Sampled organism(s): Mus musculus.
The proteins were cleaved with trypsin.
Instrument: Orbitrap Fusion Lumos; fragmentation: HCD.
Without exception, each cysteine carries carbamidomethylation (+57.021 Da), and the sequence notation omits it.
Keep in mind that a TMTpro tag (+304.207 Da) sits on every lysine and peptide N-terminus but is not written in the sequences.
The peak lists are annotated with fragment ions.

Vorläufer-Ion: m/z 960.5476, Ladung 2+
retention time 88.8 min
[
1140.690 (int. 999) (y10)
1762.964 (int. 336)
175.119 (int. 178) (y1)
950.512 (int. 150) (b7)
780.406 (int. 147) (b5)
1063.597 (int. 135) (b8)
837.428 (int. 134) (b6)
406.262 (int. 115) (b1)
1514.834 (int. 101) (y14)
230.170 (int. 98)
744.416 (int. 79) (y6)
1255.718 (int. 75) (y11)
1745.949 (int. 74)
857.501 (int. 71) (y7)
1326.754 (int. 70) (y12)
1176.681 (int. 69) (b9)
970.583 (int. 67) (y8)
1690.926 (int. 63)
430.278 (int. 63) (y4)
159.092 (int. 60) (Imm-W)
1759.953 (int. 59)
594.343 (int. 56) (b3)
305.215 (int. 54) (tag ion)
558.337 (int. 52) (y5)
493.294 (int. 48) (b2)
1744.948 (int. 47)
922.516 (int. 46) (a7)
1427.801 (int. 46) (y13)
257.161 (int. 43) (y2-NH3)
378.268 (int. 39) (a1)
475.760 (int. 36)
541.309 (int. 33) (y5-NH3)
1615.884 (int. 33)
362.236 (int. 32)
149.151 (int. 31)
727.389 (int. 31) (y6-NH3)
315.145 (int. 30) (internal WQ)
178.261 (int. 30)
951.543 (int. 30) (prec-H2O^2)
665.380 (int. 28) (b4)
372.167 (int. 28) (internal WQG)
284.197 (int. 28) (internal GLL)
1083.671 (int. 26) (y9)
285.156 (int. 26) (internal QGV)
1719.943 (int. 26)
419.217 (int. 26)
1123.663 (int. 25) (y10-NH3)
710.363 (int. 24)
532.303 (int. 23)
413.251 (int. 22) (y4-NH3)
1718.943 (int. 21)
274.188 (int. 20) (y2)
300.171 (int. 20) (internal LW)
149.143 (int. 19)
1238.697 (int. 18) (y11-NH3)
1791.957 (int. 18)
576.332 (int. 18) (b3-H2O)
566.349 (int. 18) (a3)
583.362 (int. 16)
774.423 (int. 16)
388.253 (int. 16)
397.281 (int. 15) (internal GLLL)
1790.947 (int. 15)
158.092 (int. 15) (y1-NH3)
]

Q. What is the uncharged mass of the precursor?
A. The calculation (m/z − 1.00728) × 2 returns 1919.081 Da.

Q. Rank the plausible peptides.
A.
  TSTADGLLLWQGVVR (prob. 0.99)

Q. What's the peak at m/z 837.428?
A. The ion at m/z 837.428 is b6, corresponding to the first 6 residues (TSTADG), charge 1+.

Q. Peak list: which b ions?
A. b1, b2, b3, b4, b5, b6, b7, b8 and b9.

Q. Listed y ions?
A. y1, y2, y4, y5, y6, y7, y8, y9, y10, y11, y12, y13 and y14.